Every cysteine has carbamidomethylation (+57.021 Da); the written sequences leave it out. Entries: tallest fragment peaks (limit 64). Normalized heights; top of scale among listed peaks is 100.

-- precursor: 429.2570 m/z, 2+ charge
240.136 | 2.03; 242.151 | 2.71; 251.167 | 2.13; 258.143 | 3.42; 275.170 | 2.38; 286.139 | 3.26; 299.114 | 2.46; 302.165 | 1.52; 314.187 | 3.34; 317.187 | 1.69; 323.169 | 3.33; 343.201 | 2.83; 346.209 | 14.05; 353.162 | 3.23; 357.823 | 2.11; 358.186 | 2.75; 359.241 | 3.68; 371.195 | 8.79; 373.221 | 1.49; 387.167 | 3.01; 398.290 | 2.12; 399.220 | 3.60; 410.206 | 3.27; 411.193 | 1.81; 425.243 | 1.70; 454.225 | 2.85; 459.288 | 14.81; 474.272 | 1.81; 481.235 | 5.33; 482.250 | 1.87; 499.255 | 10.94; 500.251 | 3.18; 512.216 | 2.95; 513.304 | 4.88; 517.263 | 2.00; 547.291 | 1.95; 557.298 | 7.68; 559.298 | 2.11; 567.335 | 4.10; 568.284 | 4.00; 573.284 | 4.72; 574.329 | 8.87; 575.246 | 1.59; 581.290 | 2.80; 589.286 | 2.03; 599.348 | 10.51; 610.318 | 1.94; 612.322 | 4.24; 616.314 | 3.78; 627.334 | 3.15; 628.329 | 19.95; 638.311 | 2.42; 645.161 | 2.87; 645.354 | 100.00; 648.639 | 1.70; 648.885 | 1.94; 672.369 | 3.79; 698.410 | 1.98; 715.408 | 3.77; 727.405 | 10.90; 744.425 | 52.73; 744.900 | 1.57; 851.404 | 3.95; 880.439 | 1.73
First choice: LVADLAQK
Probability: 0.99
Modified residues: none | Chemical formula: C38H68N10O12 | Calculated monoisotopic mass: 856.5018 Da | Matched intensity: 60% | Bond coverage: 6 of 7 | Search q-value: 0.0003 | Measured neutral mass: 856.499 Da | Residues the ladder does not order: Q7-K8
Interpreted peaks:
mz,ion
258.143,y2-NH3
275.170,y2
286.139,int. VAD
346.209,y3
399.220,b4
459.288,y4
557.298,y5-NH3
574.329,y5
627.334,y6-H2O
628.329,y6-NH3
645.354,y6
727.405,y7-NH3
744.425,y7

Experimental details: Cleavage enzyme: trypsin. Instrument: timsTOF Pro.